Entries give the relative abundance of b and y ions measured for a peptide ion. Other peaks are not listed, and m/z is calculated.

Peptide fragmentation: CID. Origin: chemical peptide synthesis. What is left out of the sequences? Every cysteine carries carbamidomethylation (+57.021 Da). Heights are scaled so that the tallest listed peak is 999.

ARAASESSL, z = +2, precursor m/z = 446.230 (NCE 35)
132.102 130 y1
219.134 360 y2
228.146 70 b2
299.183 20 b3
306.166 220 y3
337.167 10 b7^2
370.220 180 b4
380.683 549 b8^2
410.712 160 y8^2
435.209 70 y4
457.252 110 b5
522.241 130 y5
586.294 400 b6
664.315 90 y7
673.326 579 b7
760.358 999 b8

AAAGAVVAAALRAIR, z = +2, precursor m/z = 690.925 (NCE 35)
214.119 12 b3
271.140 262 b4
288.203 37 y2
342.177 425 b5
359.240 200 y3
385.753 25 y7^2
421.272 50 y8^2
441.246 450 b6
470.806 150 y9^2
511.809 237 b12^2
515.341 50 y4
520.340 137 y10^2
540.314 200 b7
547.327 25 b13^2
555.859 175 y11^2
584.370 250 y12^2
611.351 350 b8
619.888 400 y13^2
628.425 87 y5
655.407 150 y14^2
682.388 549 b9
699.462 75 y6
753.425 724 b10
770.500 225 y7
841.537 437 y8
866.509 25 b11
940.605 412 y9
1022.611 724 b12
1039.673 162 y10
1093.648 262 b13
1110.711 25 y11
1167.732 37 y12
1206.732 999 b14

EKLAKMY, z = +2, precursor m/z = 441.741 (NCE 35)
182.081 539 y1
258.145 70 b2
285.684 190 b5^2
313.122 390 y2
351.204 70 b6^2
371.229 140 b3
377.220 360 y6^2
441.217 50 y3
442.266 20 b4
512.254 519 y4
570.361 110 b5
625.338 999 y5
701.401 250 b6

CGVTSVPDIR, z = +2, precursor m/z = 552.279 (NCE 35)
175.119 20 y1
218.059 90 b2
288.203 500 y2
300.179 20 y5^2
317.128 679 b3
403.230 20 y3
418.175 160 b4
443.753 10 y8^2
500.283 869 y4
505.208 70 b5
599.351 190 y5
604.276 270 b6
686.383 420 y6
787.431 999 y7
816.356 290 b8
886.499 100 y8
929.440 20 b9

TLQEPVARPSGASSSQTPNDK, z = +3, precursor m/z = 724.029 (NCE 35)
343.198 20 b3
472.240 80 b4
473.235 50 y4
574.283 30 y5
604.325 20 b12^2
638.294 40 y13^2
691.357 20 b14^2
702.342 20 y6
716.345 30 y14^2
751.863 40 y15^2
789.374 20 y7
798.902 20 b16^2
801.398 20 y16^2
849.924 999 y17^2
876.406 20 y8
895.500 10 b8
914.445 390 y18^2
963.438 10 y9
978.474 420 y19^2
1275.581 10 y13

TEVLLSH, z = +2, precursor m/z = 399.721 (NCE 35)
156.077 20 y1
231.098 599 b2
243.109 50 y2
284.676 20 y5^2
330.166 180 b3
356.193 120 y3
443.250 50 b4
469.277 320 y4
556.334 20 b5
568.345 999 y5
697.388 10 y6

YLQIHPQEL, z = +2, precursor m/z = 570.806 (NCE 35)
261.145 30 y2
277.155 310 b2
312.161 10 y5^2
389.203 20 y3
405.213 280 b3
432.732 80 y7^2
440.737 80 b7^2
486.256 500 y4
489.274 50 y8^2
505.259 999 b8^2
518.297 150 b4
623.315 310 y5
655.356 420 b5
736.399 360 y6
752.409 10 b6
864.457 719 y7
880.468 180 b7
977.541 40 y8
1009.510 90 b8

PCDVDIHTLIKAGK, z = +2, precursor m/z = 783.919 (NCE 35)
258.091 187 b2
275.171 250 y3
373.118 531 b3
403.266 406 y4
472.186 312 b4
490.816 31 y9^2
516.350 312 y5
526.247 62 b9^2
548.330 31 y10^2
582.790 156 b10^2
587.213 999 b5
597.864 31 y11^2
629.434 406 y6
646.837 94 b11^2
655.377 187 y12^2
682.356 312 b12^2
700.297 219 b6
710.866 531 b13^2
730.482 562 y7
735.393 468 y13^2
837.356 343 b7
867.541 874 y8
938.404 312 b8
980.625 937 y9
1051.488 406 b9
1095.652 624 y10
1164.572 687 b10
1194.720 406 y11
1292.667 281 b11
1309.747 312 y12
1363.704 62 b12
1469.778 31 y13

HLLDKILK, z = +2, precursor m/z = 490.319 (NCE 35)
147.113 80 y1
251.150 699 b2
260.197 10 y2
364.234 70 b3
365.247 20 y6^2
373.281 30 y3
417.266 20 b7^2
421.789 50 y7^2
479.261 410 b4
501.376 320 y4
616.403 130 y5
729.487 999 y6
833.524 320 b7
842.571 270 y7

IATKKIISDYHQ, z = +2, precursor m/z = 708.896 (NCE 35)
284.135 100 y2
286.176 20 b3
414.271 20 b4
447.199 330 y3
502.264 20 y8^2
542.366 70 b5
562.226 140 y4
566.311 50 y9^2
567.332 10 b10^2
616.835 150 y10^2
635.861 999 b11^2
649.258 240 y5
652.354 60 y11^2
655.450 140 b6
762.342 200 y6
768.534 220 b7
855.566 60 b8
875.426 260 y7
970.593 519 b9
1003.521 200 y8
1131.616 20 y9
1133.656 100 b10
1270.715 70 b11

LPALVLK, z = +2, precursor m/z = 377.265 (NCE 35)
147.113 10 y1
211.144 60 b2
282.181 10 b3
320.723 999 y6^2
359.265 30 y3
472.349 20 y4
494.334 20 b5
543.386 250 y5
607.418 20 b6
640.439 350 y6

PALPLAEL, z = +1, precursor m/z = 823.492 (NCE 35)
282.181 90 b3
332.182 20 y3
379.234 30 b4
492.318 100 b5
542.318 999 y5
563.355 360 b6
655.403 180 y6
692.398 599 b7

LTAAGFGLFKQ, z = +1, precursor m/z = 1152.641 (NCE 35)
414.235 24 b5
422.240 97 y3
535.324 97 y4
561.303 73 b6
592.345 390 y5
618.325 195 b7
731.409 560 b8
739.414 268 y6
796.435 853 y7
867.472 707 y8
878.477 828 b9
938.509 707 y9
1006.572 999 b10
1039.557 171 y10

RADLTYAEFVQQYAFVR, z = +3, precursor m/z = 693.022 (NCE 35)
228.146 10 b2
274.187 170 y2
343.172 10 b3
392.211 20 y6^2
421.256 779 y3
456.257 90 b4
460.727 40 b8^2
492.293 330 y4
505.775 60 y8^2
534.261 240 b9^2
557.304 50 b5
579.309 80 y9^2
583.796 400 b10^2
643.830 30 y10^2
647.825 60 b11^2
655.356 340 y5
679.349 20 y11^2
711.854 200 b12^2
720.367 70 b6
783.415 230 y6
791.405 50 b7
793.386 380 b13^2
828.904 999 b14^2
902.439 430 b15^2
911.473 390 y7
920.447 190 b8
925.460 30 y15^2
951.973 919 b16^2
1010.542 70 y8
1067.516 190 b9
1157.610 20 y9
1166.584 90 b10
1294.643 30 b11